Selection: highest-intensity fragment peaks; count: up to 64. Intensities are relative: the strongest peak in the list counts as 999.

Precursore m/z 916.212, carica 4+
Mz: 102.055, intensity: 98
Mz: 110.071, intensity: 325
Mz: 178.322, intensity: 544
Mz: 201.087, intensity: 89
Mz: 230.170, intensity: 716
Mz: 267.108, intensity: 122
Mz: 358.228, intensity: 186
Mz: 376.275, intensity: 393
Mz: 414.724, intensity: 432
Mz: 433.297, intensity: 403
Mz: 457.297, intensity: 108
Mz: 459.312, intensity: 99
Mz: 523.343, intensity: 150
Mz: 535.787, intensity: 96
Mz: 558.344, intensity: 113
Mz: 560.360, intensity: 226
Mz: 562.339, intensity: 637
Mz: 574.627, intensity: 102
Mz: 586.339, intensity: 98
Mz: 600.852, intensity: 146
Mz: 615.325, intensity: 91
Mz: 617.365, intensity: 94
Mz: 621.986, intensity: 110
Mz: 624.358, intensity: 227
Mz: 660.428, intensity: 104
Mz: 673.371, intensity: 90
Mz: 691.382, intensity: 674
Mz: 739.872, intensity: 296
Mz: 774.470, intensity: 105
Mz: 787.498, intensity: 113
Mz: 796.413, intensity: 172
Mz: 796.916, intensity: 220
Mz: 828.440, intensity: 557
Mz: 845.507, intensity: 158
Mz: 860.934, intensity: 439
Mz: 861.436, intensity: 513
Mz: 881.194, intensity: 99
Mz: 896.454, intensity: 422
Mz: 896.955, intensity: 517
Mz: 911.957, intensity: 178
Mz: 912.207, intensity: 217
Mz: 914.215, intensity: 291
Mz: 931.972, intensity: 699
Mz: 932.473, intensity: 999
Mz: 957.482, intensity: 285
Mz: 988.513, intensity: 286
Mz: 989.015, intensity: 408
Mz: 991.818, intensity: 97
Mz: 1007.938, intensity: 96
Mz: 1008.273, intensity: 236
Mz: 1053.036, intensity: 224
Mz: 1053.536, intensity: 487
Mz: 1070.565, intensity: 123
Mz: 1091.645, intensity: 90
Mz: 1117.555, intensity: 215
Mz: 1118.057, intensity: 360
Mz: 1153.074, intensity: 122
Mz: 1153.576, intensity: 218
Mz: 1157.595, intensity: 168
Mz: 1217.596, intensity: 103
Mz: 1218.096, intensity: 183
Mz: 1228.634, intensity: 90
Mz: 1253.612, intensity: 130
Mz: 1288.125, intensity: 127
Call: [TMT6plex]-QVEQEK[TMT6plex]C[Methylthio]ELQ[Deamidated]AALEEAEASLEHEEGK[TMT6plex]
Conf.: low, 50%
Alternatives: [TMT6plex]-QVEQEK[TMT6plex]C[Methylthio]EIQ[Deamidated]AALEEAEASLEHEEGK[TMT6plex] - low, 50%
Labelled peaks, taking the likeliest candidate: imm. E (102.055), imm. H (110.071), internal-Q[Deamidated]A (201.087), cleaved tag (230.170), internal-EH (267.108), b(1) (358.228), y(1) (376.275), y(5) 2+ (414.724), y(2) (433.297), b(2) (457.297), y(7) 2+ (535.787), a(3) (558.344), y(3) (562.339), b(3) (586.339), b(6) 2+ (600.852), y(4)-H2O (673.371), y(4) (691.382), b(8) 2+ (739.872), b(9) 2+ (796.413), b(9) 2+ iso1 (796.916), y(5) (828.440), b(10) 2+ (860.934), b(10) 2+ iso1 (861.436), b(11) 2+ (896.454), b(11) 2+ iso1 (896.955), precursor-NH3 4+ (911.957), precursor-NH3 4+ iso1 (912.207), b(12) 2+ (931.972), b(12) 2+ iso1 (932.473), y(6) (957.482), b(13) 2+ (988.513), b(13) 2+ iso1 (989.015), b(14) 2+ (1053.036), y(7)-NH3 (1053.536), y(7) (1070.565), b(15) 2+ (1117.555), b(15) 2+ iso1 (1118.057), b(16) 2+ (1153.074), b(16) 2+ iso1 (1153.576), y(8) (1157.595), b(17) 2+ (1217.596), b(17) 2+ iso1 (1218.096), y(9) (1228.634), b(19)-NH3 2+ (1288.125)

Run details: The sample derives from Mus musculus. The sample: strain: C57BL/6J; material: quadriceps muscle; extract: TiO2 phosphopeptide enrichment (acetyl-lysine flow-through); sex: female; mixed groups: young, aged, aged + Corylin, pooled reference. Protease for the digest: trypsin. These spectra were measured on Orbitrap Fusion Lumos.